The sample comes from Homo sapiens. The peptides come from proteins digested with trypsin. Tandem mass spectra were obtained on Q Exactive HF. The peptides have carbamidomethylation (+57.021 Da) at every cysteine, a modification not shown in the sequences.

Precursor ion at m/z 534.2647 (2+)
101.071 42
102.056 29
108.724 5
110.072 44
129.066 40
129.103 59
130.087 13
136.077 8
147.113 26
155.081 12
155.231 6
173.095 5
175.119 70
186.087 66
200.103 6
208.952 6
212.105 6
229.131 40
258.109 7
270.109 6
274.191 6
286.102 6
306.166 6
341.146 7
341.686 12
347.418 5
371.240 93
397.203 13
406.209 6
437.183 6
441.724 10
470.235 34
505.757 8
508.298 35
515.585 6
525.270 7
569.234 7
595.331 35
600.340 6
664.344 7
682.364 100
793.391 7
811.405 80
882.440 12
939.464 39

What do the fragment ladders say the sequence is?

The precursor m/z of 534.2647 at charge 2+ translates to a neutral mass of 1066.515 Da.

y fragments, read from the C-terminus, starting with one water and one proton (19.018):
y1 175.119: +156.101 = R
y3 371.240: +196.121 = a gap that fits P + V (order open)
y4 508.298: +137.058 = H
y5 595.331: +87.033 = S
y6 682.364: +87.033 = S
y7 811.405: +129.041 = E
y8 882.440: +71.035 = A
y9 939.464: +57.024 = G
What is left from the last y ion to MH+: 128.06 = a gap that fits Q, or A + G (order open)

b series, read from the N-terminus, starting from a proton (1.007):
b 129.066: +128.059 = a gap that fits Q, or A + G (order open)
b 186.087: +57.021 = G

Reading, N- to C-terminus: [128.059 Da]GAESSH[196.121 Da]R (unresolved stretches are given as masses).

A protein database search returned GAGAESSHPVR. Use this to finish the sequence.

128.059 Da is GA, whose residues add up to 128.059.
196.121 Da is PV, whose residues add up to 196.121.
Peptide mass: 1066.516 Da (calculated).

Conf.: high, 99%
Assigned peaks: 682.364 (y6), 371.240 (y3), 811.405 (y7), 175.119 (y1), 186.087 (b3), 110.072 (imm. H), 101.071 (a2), 129.066 (b2), 939.464 (y9), 508.298 (y4), 595.331 (y5), 470.235 (y9++), 102.056 (imm. E), 397.203 (y7-H2O++), 882.440 (y8), 341.686 (y6++), 441.724 (y8++), 505.757 (y10++), 793.391 (y7-H2O), 258.109 (internal GAE), 200.103 (internal AGA), 406.209 (y7++)